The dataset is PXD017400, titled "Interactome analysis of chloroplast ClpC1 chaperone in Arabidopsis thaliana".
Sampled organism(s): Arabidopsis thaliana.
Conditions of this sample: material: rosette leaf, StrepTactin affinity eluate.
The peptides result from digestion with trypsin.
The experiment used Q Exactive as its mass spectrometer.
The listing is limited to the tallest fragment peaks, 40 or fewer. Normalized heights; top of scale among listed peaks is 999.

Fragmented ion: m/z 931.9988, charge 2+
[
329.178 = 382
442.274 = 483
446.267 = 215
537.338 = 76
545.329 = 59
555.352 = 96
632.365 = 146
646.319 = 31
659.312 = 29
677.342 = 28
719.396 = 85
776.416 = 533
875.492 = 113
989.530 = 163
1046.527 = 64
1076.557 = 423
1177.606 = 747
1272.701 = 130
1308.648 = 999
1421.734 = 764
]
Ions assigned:
329.178,b_3
442.274,b_4
446.267,y_3
537.338,b_5-H2O
545.329,y_4
555.352,b_5
632.365,y_5
646.319,y_12-NH3 2+
719.396,y_6
776.416,y_7
875.492,y_8
989.530,y_9
1076.557,y_10
1177.606,y_11
1308.648,y_12
1421.734,y_13
Sequence: NTLLIMTSNVGSSVIE[Carbamidomethyl]K (prob. 55%); else NTLLIMTSNVGSSVIEK[Carbamidomethyl] (prob. 15%)
Measured neutral mass: 1861.983 Da